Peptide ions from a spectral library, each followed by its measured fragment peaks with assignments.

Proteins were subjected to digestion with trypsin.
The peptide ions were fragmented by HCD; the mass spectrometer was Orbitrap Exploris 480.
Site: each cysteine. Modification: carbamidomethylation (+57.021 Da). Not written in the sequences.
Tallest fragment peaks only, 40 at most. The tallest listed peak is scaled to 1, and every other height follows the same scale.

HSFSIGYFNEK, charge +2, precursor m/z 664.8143
102.055 [0.11] "immonium E",
110.071 [1.00] "immonium H",
120.081 [0.18] "immonium F",
129.102 [0.26] "y1-H2O",
130.086 [0.09] "y1-NH3",
136.075 [0.12] "immonium Y",
147.113 [0.19] "y1",
155.118 [0.19],
173.091 [0.07],
197.103 [0.08] "a2",
201.123 [0.07] "int. SI",
203.121 [0.34],
225.098 [0.44] "b2",
231.116 [0.09],
258.144 [0.09] "y2-H2O",
300.155 [0.11],
324.145 [0.07],
346.143 [0.23],
371.191 [0.10],
390.198 [0.10] "y3",
478.163 [0.09],
537.265 [0.11] "y4",
598.212 [0.07],
647.299 [0.09],
655.811 [0.33] "precursor-H2O++",
699.260 [0.14],
755.355 [0.25],
757.349 [0.18] "y6",
770.296 [0.20],
792.353 [0.14],
870.439 [0.08] "y7",
871.339 [0.30],
939.436 [0.07] "b8",
957.464 [0.15] "y8",
984.429 [0.14],
1099.457 [0.42],
1100.475 [0.07],
1104.535 [0.27] "y9",
1191.568 [0.28] "y10",
1230.498 [0.08]
Confidence: very high

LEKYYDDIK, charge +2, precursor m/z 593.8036
102.055 [0.07] "immonium E",
110.071 [0.08],
129.102 [1.00] "y1-H2O",
130.086 [0.17] "y1-NH3",
136.075 [0.08] "immonium Y",
147.112 [0.40] "y1",
173.128 [0.07],
215.139 [0.25] "a2",
239.150 [0.13],
240.133 [0.27] "int. EK-H2O",
243.134 [0.13] "b2",
251.150 [0.14],
258.144 [0.10] "int. EK",
260.196 [0.37] "y2",
276.155 [0.10],
369.176 [0.08],
375.223 [0.05] "y3",
460.276 [0.08],
464.225 [0.05] "y7-NH3++",
472.739 [0.16] "y7++",
528.256 [0.08] "y8-H2O++",
534.292 [0.07] "b4",
536.771 [0.06],
537.263 [0.06] "y8++",
557.186 [0.06] "int. YYDD",
559.344 [0.07],
584.832 [0.49],
585.328 [0.52],
653.312 [0.16] "y5",
685.280 [0.11],
688.387 [0.15],
780.427 [0.05],
798.387 [0.07],
801.469 [0.16],
816.376 [0.38] "y6",
927.412 [0.14] "b7",
930.513 [0.25],
935.476 [0.12],
944.471 [0.30] "y7",
1073.514 [0.09] "y8"
Confidence: very high

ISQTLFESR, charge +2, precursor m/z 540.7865
101.071 [0.40] "immonium Q",
102.055 [0.33] "immonium E",
110.071 [0.77],
120.081 [0.80] "immonium F",
129.102 [0.76],
130.086 [0.24],
136.075 [1.00],
147.113 [0.36],
155.081 [0.13],
169.133 [0.14],
173.128 [0.21] "a2",
175.120 [0.27] "y1",
185.092 [0.13],
195.088 [0.19],
201.123 [0.23] "b2",
216.097 [0.14] "int. SQ",
262.150 [0.23] "y2",
319.684 [0.22],
391.194 [0.13] "y3",
404.208 [0.15],
431.723 [0.21] "y7-H2O++",
505.254 [0.19],
535.304 [0.18],
538.261 [0.46] "y4",
546.252 [0.16],
625.329 [0.18],
638.363 [0.26],
651.346 [0.40] "y5",
709.312 [0.14],
714.416 [0.23],
742.924 [0.58],
752.392 [0.73] "y6",
807.408 [0.25],
819.412 [0.15],
833.437 [0.13],
863.428 [0.14] "y7-NH3",
878.472 [0.15],
880.452 [0.43] "y7",
949.473 [0.13] "y8-H2O",
967.484 [0.72] "y8"
Confidence: very high

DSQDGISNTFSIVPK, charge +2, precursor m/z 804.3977
101.071 [0.32] "immonium Q",
129.102 [0.28] "y1-H2O",
133.043 [0.41],
136.075 [0.12],
147.113 [0.25] "y1",
159.075 [0.11],
175.119 [0.12],
185.128 [0.16],
187.071 [0.15],
197.128 [0.12],
244.165 [0.72] "y2",
307.143 [0.21],
343.234 [0.22] "y3",
378.181 [0.21],
402.235 [0.23],
449.217 [0.26],
473.202 [0.24],
503.171 [0.13] "b5",
508.721 [0.22],
544.244 [0.12],
628.292 [0.13],
708.313 [0.18],
786.379 [0.21],
801.504 [0.13],
836.373 [0.34],
874.355 [0.22],
879.469 [0.12],
900.459 [0.11],
902.531 [0.13],
905.517 [0.11] "y8",
945.395 [0.22],
992.541 [0.69] "y9",
996.403 [0.25],
1016.426 [0.16],
1053.426 [1.00],
1162.643 [0.22] "y11",
1166.508 [0.25],
1249.640 [0.12],
1277.665 [0.23] "y12",
1326.543 [0.16]
Confidence: very high

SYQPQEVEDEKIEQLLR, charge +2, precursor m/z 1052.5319
101.071 [0.21] "immonium Q",
136.076 [0.11] "immonium Y",
175.119 [0.16] "y1",
223.107 [0.12] "a2",
226.118 [0.06] "int. QP",
251.102 [0.09] "b2",
290.145 [0.11],
299.138 [0.12],
355.161 [0.10] "int. PQE",
379.160 [0.08] "b3",
403.230 [0.06],
474.267 [0.17],
658.387 [0.07] "y5",
829.312 [0.06],
863.454 [1.00] "y14++",
918.479 [0.12] "y15-H2O++",
918.972 [0.25] "y15-NH3++",
927.484 [0.07] "y15++",
931.485 [0.10],
939.510 [0.09],
1028.614 [0.09] "y8",
1043.527 [0.08] "precursor-H2O++",
1044.015 [0.12] "precursor-NH3++",
1059.545 [0.08],
1060.547 [0.10],
1143.638 [0.08] "y9",
1174.570 [0.25],
1175.571 [0.32],
1272.676 [0.18] "y10",
1273.649 [0.27],
1274.640 [0.34],
1371.751 [0.13] "y11",
1372.725 [0.12],
1373.707 [0.13],
1500.792 [0.08] "y12",
1501.771 [0.07],
1502.747 [0.09],
1725.907 [0.34] "y14",
1726.886 [0.22],
1776.831 [0.08]
Confidence: very high